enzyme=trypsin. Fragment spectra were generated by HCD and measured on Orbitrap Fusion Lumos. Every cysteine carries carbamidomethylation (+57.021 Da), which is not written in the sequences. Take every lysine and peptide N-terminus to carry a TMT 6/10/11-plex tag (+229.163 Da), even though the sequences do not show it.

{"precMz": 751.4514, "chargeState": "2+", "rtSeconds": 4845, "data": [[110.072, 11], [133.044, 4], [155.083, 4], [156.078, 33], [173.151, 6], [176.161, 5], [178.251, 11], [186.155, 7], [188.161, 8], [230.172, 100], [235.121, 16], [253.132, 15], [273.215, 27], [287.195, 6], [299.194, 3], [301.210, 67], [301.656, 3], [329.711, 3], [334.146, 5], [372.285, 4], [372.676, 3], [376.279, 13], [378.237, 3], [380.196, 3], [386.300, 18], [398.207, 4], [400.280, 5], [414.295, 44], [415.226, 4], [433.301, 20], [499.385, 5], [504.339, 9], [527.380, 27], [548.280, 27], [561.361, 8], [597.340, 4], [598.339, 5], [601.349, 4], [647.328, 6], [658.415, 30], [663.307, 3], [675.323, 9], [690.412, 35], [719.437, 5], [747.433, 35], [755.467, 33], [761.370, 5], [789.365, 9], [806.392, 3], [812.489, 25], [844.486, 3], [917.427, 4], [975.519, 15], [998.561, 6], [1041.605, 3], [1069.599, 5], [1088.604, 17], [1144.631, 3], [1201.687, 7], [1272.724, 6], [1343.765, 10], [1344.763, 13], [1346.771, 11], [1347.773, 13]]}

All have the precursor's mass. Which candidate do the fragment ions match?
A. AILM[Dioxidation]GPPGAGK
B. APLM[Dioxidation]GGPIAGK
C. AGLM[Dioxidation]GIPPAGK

A, AILM[Dioxidation]GPPGAGK.

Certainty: 0.90
Peak assignments:
* 376.279 = y1
* 433.301 = y2
* 504.339 = y3
* 561.361 = y4
* 658.415 = y5
* 329.711 = y5++
* 755.467 = y6
* 378.237 = y6++
* 812.489 = y7
* 975.519 = y8
* 1088.604 = y9
* 1201.687 = y10
* 601.349 = y10++
* 301.210 = b1
* 414.295 = b2
* 527.380 = b3
* 690.412 = b4
* 747.433 = b5
* 844.486 = b6
* 998.561 = b8
* 1069.599 = b9
* 273.215 = a1
* 386.300 = a2
* 499.385 = a3
* 719.437 = a5
* 1041.605 = a9
* 155.083 = internal GP
* 334.146 = internal LM[Dioxidation]G
* 380.196 = internal PPGAG
* 230.172 = cleaved tag